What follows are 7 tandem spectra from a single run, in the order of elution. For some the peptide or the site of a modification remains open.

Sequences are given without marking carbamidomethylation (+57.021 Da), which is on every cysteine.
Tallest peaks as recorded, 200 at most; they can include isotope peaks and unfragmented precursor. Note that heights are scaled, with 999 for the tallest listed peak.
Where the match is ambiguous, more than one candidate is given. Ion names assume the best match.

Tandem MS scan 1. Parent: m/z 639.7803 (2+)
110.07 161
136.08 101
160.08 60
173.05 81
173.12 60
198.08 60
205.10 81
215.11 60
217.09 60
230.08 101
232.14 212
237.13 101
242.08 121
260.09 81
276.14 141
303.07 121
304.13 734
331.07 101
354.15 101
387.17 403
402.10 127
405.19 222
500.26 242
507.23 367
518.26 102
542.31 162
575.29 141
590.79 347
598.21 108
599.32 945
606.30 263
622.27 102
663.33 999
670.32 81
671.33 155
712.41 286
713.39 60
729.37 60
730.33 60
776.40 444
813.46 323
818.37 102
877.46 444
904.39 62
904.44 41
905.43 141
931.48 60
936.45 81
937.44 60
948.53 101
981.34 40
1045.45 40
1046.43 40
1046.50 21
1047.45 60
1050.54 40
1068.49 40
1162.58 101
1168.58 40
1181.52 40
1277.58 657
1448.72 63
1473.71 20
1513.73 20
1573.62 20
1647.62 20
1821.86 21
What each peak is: 507.23 [y5], 606.30 [y6 +V], 663.33 [y7 +G], 776.40 [y8 +L], 877.46 [y9 +T], 331.07 [b2 +S(+79.97)Y], 402.10 [b3 +A], 599.32 [y7-CH4SO], 712.41 [y8-CH4SO], 931.48 [y10-NH3], 304.13 [b3-H3PO4], 518.26 [b5-H3PO4], 575.29 [b6-H3PO4], 303.07 [a2], 590.79 [parent-H3PO4++], 136.08 [immonium Y]
Proposed sequence: S(+79.97)YATLGVGGM(+15.99)AR
Assignment confidence: confident, 99%
Alternatives: n/a

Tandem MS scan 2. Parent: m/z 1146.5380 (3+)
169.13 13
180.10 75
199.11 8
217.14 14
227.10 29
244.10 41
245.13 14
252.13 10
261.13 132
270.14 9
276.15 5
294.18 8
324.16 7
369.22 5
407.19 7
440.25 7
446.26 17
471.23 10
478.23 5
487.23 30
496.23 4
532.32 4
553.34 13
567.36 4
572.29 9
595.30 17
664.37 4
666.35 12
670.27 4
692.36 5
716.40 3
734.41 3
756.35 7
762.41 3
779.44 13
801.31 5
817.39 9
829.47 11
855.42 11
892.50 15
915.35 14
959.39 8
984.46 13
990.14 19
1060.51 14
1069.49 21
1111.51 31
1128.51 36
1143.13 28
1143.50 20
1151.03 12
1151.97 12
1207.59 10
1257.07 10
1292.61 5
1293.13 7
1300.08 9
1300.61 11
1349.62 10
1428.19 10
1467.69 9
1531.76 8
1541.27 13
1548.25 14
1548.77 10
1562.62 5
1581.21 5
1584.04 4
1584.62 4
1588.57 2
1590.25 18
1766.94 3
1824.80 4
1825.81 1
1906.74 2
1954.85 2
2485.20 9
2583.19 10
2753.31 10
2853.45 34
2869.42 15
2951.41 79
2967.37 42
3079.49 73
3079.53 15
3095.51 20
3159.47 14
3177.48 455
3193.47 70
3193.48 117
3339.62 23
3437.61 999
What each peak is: 446.26 [y4], 670.27 [y6 +GS(+79.97)], 801.31 [y7 +M], 915.35 [y8 +N], 1143.50 [y19++], 2583.19 [y22 +ALL], 2753.31 [y24 +AV], 2951.41 [y26 +PT], 3177.48 [y28 +PE], 261.13 [b2 +LM(+15.99)], 487.23 [b4 +PE], 756.35 [b7 +PTA], 855.42 [b8 +V], 817.39 [y8-H3PO4], 1069.49 [y10-H3PO4], 1151.03 [y20-H3PO4++], 1207.59 [y21-H3PO4++], 2485.20 [y22-H3PO4], 1292.61 [y23-H3PO4++], 2853.45 [y26-H3PO4], 1467.69 [y26-NH3++], 3079.49 [y28-H3PO4], 3159.47 [y28-H2O], 294.18 [b3-CH4SO], 692.36 [b7-CH4SO], 3193.48 [b29-H3PO4], 3437.61 [parent], 270.14 [int PTA], 369.22 [int PTAV], 440.25 [int PTAVA]
Proposed sequence: LM(+15.99)PEPTAVALLYAQQQQQLMHDNMGS(+79.97)GIEK
Assignment confidence: probable, 90%
Alternatives: n/a

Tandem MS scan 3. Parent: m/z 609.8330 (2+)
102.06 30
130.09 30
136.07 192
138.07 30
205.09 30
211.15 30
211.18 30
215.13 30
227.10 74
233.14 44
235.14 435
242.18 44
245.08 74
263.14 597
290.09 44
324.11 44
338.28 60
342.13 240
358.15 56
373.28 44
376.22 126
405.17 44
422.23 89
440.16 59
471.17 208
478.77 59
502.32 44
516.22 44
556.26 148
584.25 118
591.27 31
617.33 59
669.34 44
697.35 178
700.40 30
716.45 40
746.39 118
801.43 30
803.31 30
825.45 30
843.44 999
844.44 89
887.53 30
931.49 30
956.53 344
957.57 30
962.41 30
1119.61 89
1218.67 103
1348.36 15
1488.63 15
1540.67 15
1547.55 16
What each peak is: 373.28 [y3 +LLK], 502.32 [y4 +E], 746.39 [y6 +ED], 843.44 [y7 +P], 422.23 [y7++], 956.53 [y8 +L], 478.77 [y8++], 1119.61 [y9 +Y], 263.14 [b2 +VY], 376.22 [b3 +L], 130.09 [y1-NH3], 825.45 [y7-H2O], 235.14 [a2], 227.10 [int PE], 245.08 [int ED], 342.13 [int PED], 584.25 [int PEDEL], 102.06 [immonium E], 136.07 [immonium Y], 844.44 [y7 isotope]
Proposed sequence: VYLPEDELLK
Assignment confidence: confident, 99%
Alternatives: n/a

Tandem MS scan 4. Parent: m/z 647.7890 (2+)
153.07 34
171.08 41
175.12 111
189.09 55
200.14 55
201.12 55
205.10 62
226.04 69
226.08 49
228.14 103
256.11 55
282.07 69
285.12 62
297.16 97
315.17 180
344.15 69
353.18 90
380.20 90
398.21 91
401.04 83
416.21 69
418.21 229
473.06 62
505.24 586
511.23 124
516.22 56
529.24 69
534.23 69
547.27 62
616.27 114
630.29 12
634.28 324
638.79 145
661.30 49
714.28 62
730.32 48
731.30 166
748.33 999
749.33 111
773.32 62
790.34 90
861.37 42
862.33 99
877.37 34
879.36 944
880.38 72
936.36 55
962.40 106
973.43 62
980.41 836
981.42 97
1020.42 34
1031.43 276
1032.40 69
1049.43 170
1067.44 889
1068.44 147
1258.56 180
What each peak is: 175.12 [y1 +R], 418.21 [y4 +GGE], 505.24 [y5 +S], 634.28 [y6 +E], 748.33 [y7 +N], 879.36 [y8 +M], 980.41 [y9 +T], 1067.44 [y10 +S], 534.23 [y10++], 228.14 [b3 +GGL], 315.17 [b4 +S], 416.21 [b5 +T], 661.30 [b7 +MN], 790.34 [b8 +E], 877.37 [b9 +S], 344.15 [y3-NH3], 616.27 [y6-H2O], 730.32 [y7-H2O], 731.30 [y7-NH3], 862.33 [y8-NH3], 962.40 [y9-H2O], 1049.43 [y10-H2O], 297.16 [b4-H2O], 773.32 [b8-NH3], 638.79 [parent-H2O++], 749.33 [y7 isotope], 981.42 [y9 isotope], 1068.44 [y10 isotope]
Proposed sequence: GGLSTMNESGGER
Assignment confidence: confident, 99%
Alternatives: n/a

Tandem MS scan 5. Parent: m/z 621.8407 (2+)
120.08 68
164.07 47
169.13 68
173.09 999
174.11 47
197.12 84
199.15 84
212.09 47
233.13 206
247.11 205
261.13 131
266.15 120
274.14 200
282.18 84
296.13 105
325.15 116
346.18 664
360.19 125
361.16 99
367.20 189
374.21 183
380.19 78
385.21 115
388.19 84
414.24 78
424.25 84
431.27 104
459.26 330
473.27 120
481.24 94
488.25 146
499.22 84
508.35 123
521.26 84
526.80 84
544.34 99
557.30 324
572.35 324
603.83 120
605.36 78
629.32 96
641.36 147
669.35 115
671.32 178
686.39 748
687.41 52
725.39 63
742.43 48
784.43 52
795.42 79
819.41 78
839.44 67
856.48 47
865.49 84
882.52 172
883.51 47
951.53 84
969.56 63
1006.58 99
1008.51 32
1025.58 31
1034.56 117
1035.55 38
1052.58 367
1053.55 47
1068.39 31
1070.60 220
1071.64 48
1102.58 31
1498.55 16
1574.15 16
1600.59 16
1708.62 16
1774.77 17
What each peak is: 557.30 [y4], 671.32 [y6 +GG], 784.43 [y7 +L], 459.26 [b4], 572.35 [b5 +L], 686.39 [b7 +GG]
Proposed sequence: RKSSLGGHCLK
Assignment confidence: likely, 75%
Alternatives: n/a

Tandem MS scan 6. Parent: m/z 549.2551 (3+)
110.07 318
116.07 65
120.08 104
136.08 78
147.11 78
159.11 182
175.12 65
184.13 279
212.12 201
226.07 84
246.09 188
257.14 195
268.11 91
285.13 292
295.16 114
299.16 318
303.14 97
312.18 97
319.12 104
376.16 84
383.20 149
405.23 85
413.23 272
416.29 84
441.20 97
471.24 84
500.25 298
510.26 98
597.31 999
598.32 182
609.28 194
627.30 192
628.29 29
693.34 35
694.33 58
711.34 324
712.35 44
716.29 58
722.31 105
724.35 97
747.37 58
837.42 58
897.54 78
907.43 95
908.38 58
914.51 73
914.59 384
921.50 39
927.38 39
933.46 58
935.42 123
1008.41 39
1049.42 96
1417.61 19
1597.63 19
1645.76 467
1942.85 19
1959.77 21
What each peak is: 175.12 [y1 +R], 312.18 [y2 +H], 413.23 [y3 +T], 500.25 [y4 +S], 597.31 [y5 +P], 299.16 [y5++], 921.50 [y8 +PLN], 471.24 [b4], 935.42 [b8], 1049.42 [b9 +N], 295.16 [y2-NH3], 693.34 [y6-H2O], 694.33 [y6-NH3], 627.30 [b6-H3PO4], 724.35 [b7-H3PO4], 837.42 [b8-H3PO4], 159.11 [a2], 1645.76 [parent], 257.14 [int FH-CO], 285.13 [int FH], 110.07 [immonium H], 120.08 [immonium F]
Proposed sequence: SVFHSS(+79.97)PLNPSTHR
Assignment confidence: possible, 60%
Alternatives: SVFHS(+79.97)SPLNPSTHR - unlikely, 30%; S(+79.97)VFHSSPLNPSTHR - unlikely, 5%

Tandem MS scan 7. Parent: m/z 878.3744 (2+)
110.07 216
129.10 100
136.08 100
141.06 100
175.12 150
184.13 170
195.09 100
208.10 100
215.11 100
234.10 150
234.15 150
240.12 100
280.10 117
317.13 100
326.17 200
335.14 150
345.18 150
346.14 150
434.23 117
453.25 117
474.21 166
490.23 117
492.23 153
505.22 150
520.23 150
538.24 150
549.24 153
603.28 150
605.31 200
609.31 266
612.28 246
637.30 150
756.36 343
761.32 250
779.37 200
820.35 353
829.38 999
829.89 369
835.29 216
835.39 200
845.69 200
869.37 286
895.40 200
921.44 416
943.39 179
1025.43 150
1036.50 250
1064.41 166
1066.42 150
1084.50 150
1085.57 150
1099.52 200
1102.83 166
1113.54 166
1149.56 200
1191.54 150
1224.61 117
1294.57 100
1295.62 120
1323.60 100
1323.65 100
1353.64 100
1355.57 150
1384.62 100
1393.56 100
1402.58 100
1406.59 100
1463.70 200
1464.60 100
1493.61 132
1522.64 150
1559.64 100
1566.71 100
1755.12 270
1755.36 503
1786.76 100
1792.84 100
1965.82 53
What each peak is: 234.15 [y2 +SK], 492.23 [y4 +EE], 605.31 [y5 +L], 921.44 [y9], 1036.50 [y10 +D], 1149.56 [y11 +L], 1323.65 [y13 +SS], 195.09 [b2 +HG], 835.29 [b8], 1064.41 [b11 +SAA], 1393.56 [b14 +SLE], 345.18 [y3-H2O], 474.21 [y4-H2O], 1463.70 [y15-H3PO4], 335.14 [b4-H3PO4], 895.40 [b10-H3PO4], 829.38 [parent-H3PO4++], 869.37 [parent-H2O++], 110.07 [immonium H]
Proposed sequence: HGS(+79.97)ASSLDSAASLEESK
Assignment confidence: possible, 55%
Alternatives: HGSAS(+79.97)SLDSAASLEESK - unlikely, 30%; HGSASS(+79.97)LDSAASLEESK - unlikely, 15%

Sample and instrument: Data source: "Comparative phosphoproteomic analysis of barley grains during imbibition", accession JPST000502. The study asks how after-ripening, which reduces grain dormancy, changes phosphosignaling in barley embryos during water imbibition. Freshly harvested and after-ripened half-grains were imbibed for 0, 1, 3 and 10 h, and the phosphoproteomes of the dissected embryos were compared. Conditions of this sample: organism: Hordeum vulgare; strain: Golden Promise; material: embryo; extract: phosphopeptide enrichment (HAMMOC, titania). The digestion used trypsin. Instrument for these spectra: TripleTOF 5600.